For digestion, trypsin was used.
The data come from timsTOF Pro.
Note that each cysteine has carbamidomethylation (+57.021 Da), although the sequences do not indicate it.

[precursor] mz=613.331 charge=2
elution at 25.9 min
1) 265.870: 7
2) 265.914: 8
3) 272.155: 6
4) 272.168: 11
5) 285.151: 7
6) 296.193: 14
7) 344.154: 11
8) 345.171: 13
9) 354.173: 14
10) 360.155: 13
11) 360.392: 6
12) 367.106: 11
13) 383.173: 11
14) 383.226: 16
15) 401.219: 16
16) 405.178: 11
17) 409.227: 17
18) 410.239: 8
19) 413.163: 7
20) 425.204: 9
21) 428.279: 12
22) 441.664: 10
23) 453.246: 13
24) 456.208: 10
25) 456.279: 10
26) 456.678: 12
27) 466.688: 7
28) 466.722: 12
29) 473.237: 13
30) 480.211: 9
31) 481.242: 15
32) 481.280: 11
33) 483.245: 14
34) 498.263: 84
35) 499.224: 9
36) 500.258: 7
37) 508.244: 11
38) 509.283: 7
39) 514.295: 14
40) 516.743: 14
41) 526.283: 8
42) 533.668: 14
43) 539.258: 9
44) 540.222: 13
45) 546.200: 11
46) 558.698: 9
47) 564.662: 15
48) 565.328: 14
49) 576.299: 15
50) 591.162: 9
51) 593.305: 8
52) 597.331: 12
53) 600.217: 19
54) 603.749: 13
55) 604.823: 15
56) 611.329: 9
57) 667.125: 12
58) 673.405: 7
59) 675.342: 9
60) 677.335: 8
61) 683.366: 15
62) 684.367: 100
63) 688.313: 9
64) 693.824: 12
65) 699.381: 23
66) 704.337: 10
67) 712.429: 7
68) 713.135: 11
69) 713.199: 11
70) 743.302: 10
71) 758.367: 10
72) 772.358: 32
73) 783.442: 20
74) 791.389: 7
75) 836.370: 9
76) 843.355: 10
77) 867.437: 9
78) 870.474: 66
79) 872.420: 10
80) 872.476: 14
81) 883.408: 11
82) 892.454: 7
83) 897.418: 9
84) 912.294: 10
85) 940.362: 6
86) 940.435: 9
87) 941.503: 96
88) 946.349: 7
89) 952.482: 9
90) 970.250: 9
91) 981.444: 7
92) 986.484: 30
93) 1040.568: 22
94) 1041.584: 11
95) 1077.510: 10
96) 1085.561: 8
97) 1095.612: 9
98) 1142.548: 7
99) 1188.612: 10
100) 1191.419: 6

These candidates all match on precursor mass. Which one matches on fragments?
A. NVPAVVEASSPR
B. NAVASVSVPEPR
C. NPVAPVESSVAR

Choice B (NAVASVSVPEPR).

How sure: secure
Annotation: y2 at 272.168 | b3 at 285.151 | internal VSVP at 383.226 | y3 at 401.219 | y4-17 at 481.242 | y4 at 498.263 | y5 at 597.331 | prec-17^2+ at 604.823 | y6 at 684.367 | y7 at 783.442 | y8 at 870.474 | y9 at 941.503 | y10 at 1040.568